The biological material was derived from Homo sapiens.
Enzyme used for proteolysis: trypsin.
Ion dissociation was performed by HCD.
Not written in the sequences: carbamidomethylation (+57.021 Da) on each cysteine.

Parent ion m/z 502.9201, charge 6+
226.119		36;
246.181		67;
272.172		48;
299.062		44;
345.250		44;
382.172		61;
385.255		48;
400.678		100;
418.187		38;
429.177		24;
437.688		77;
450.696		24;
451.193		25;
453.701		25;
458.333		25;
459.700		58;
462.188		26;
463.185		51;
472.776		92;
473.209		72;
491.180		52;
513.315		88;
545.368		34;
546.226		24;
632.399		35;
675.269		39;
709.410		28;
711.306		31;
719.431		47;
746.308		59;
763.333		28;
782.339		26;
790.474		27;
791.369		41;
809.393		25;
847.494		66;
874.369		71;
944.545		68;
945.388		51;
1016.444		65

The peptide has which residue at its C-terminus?
Lysine (K).

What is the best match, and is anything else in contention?
YSSHAEAQAAINALHGSQTMPGASSSLVVK
Estimated confidence: 0.99

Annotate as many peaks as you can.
{"226.119": "internal PGA", "246.181": "y_2", "345.250": "y_3", "429.177": "b_8-NH3^2+", "437.688": "b_8^2+", "458.333": "y_4", "472.776": "y_10^2+", "473.209": "b_9^2+", "545.368": "y_5", "546.226": "b_5", "632.399": "y_6", "675.269": "b_6", "719.431": "y_7", "746.308": "b_7", "790.474": "y_8", "847.494": "y_9", "874.369": "b_8", "944.545": "y_10", "1016.444": "b_10"}

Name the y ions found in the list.
y2, y3, y4, y5, y6, y7, y8, y9 and y10.

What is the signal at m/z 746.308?
You are looking at b_7 at m/z 746.308, which corresponds to the first 7 residues (YSSHAEA), charge 1+.